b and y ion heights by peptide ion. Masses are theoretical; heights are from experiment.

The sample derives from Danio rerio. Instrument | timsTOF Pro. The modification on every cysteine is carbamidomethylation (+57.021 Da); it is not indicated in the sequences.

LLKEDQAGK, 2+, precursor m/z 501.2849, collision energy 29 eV
204.134 3 y2
227.175 6 b2
275.171 16 y3
355.270 5 b3
403.230 23 y4
484.313 5 b4
518.257 34 y5
599.340 4 b5
647.299 85 y6
727.398 4 b6
775.394 100 y7
798.436 7 b7
855.457 5 b8
888.479 13 y8

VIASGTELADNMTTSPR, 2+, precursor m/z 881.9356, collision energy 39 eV
213.160 63 b2
272.172 57 y2
284.197 100 b3
359.204 63 y3
371.229 84 b4
428.250 63 b5
460.251 57 y4
529.298 64 b6
561.299 33 y5
658.341 64 b7
692.340 33 y6
771.425 55 b8
806.383 32 y7
842.462 41 b9
921.409 53 y8
957.489 67 b10
992.447 14 y9
1105.531 28 y10
1392.642 38 y13

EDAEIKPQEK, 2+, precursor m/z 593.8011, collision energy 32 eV
245.077 100 b2
276.155 41 y2
316.114 43 b3
404.214 49 y3
445.157 44 b4
501.267 81 y4
629.362 75 y5
742.446 54 y6
871.488 14 y7
942.525 21 y8

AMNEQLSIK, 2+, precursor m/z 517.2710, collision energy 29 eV
260.197 52 y2
347.229 42 y3
446.170 28 b4
460.313 100 y4
574.229 40 b5
588.372 68 y5
687.313 99 b6
717.414 39 y6